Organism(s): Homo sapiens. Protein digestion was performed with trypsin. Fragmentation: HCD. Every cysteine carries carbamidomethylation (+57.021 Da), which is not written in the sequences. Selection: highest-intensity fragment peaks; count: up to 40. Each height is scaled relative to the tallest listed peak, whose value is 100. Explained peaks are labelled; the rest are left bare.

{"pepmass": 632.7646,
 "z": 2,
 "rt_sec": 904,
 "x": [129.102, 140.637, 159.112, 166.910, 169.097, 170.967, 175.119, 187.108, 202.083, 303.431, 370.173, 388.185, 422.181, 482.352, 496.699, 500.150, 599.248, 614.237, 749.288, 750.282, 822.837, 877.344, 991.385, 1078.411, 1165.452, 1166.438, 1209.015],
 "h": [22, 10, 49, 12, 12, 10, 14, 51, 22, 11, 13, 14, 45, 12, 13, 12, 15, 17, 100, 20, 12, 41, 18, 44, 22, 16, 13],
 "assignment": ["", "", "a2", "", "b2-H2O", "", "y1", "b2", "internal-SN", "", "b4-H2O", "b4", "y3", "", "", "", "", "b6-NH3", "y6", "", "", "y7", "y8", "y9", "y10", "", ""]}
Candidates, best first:
  VSSNQDPDSCR [99%]
Mods: only the fixed ones
Elemental formula: C47H77N17O22S
Theoretical neutral mass: 1263.5150 Da
Mass error: -0.3 ppm
Matched intensity: 72%
From protein: Uncharacterized protein KIAA1671 (KIAA1671, Q9BY89)
Position in protein: 576-586
Species: Homo sapiens
Neutral mass: 1263.515 Da